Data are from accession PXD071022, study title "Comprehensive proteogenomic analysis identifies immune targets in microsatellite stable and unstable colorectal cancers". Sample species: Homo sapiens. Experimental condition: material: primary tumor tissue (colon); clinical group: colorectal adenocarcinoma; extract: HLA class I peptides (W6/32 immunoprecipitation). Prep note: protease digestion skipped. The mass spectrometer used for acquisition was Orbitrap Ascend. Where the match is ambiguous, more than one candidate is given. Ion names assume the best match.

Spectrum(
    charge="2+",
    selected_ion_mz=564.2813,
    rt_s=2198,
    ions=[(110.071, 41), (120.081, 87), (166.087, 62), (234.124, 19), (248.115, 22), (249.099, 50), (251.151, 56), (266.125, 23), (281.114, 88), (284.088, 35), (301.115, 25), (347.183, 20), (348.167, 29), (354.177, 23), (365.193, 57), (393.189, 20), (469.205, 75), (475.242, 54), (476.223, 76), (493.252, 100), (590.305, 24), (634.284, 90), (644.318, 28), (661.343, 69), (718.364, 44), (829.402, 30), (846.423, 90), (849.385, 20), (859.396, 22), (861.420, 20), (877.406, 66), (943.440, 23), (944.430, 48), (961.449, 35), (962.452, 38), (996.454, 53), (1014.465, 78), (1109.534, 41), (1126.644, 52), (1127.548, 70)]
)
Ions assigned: 166.087 = y1 | 877.406 = y8 | 1014.465 = y9 | 251.151 = b2 | 861.420 = b8 | 859.396 = y8-H2O | 996.454 = y9-H2O | 348.167 = b3-H2O | 1127.548 = parent | 110.071 = imm H | 120.081 = imm F
Proposed sequence: IHDGTVTHTF
Estimated probability: 0.90
Chemical formula: C50H74N14O16
Calculated monoisotopic mass: 1126.5407 Da
Intensity explained: 31%
Bonds covered: 4 of 9
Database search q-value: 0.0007
Protein: Ribosomal protein S6 kinase beta-1 (RPS6KB1, P23443)
Precursor neutral mass: 1126.548 Da
Residues the ladder does not order: D3-H8
Further peaks fit a co-eluting peptide: QHVQPAGQDF/2 at m/z 563.77, with 266.125 = b2 | 281.114 = y2 | 365.193 = b3 | 493.252 = b4 | 590.305 = b5 | 634.284 = y6 | 661.343 = b6 | 718.364 = b7 | 846.423 = b8 | 961.449 = b9